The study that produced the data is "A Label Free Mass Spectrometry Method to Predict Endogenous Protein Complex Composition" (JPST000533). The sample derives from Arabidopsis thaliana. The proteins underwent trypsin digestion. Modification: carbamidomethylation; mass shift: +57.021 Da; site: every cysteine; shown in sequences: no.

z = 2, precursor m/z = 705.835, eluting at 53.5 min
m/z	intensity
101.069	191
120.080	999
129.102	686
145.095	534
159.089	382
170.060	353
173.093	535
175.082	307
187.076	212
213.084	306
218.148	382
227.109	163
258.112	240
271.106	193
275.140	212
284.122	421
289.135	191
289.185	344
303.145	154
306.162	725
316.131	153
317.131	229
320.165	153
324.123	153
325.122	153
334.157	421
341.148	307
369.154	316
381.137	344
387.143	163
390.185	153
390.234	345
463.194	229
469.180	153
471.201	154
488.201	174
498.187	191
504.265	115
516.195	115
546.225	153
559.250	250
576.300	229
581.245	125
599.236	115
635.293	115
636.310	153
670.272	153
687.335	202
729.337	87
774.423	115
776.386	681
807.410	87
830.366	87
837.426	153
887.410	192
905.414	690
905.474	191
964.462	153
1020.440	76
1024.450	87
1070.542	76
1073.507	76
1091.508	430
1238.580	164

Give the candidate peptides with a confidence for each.
TAFWEAEGETAKA
Assignment confidence: 0.99

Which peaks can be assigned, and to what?
immonium F 120.080, a2+ 145.095, immonium W 159.089, b2+ 173.093, y2+ 218.148, AEG internal 258.112, y3+ 289.185, b3+ 320.165, y4+ 390.234, y6+ 576.300, b5+ 635.293, y7-H2O+ 687.335, y8+ 776.386, y9-H2O+ 887.410, y9+ 905.414, y10-H2O+ 1073.507, y10+ 1091.508, y11+ 1238.580

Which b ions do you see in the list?
b2, b3 and b5.

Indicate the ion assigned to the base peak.
The peak at m/z 120.080 belongs to immonium F, i.e. the immonium ion of phenylalanine.

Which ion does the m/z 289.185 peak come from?
What appears at m/z 289.185 is y3+, namely the last 3 residues (AKA), charge 1+.